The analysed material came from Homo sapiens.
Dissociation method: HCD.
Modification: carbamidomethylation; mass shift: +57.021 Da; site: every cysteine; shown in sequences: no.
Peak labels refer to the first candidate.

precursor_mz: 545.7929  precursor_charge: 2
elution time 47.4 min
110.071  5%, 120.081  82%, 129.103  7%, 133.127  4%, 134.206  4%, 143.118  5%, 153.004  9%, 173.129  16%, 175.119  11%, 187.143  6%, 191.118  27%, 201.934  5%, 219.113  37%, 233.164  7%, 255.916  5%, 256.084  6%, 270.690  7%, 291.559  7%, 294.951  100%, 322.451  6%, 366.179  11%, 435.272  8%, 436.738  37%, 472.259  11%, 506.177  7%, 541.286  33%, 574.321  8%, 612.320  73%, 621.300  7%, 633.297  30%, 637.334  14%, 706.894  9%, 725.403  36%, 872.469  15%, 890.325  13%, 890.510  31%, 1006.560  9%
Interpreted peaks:
175.119 → y1
541.286 → y4
612.320 → y5
725.403 → y6
872.469 → y7
436.738 → y7(2+)
472.259 → y8(2+)
219.113 → b2
366.179 → b3
191.118 → a2
110.071 → immonium H
120.081 → immonium F
Proposed sequence: FAFLAHTQR, probability 0.99
Formula: C51H75N15O12
Error: -0.7 ppm
Share of listed intensity explained: 53%
Backbone bonds with an ion: 6 of 8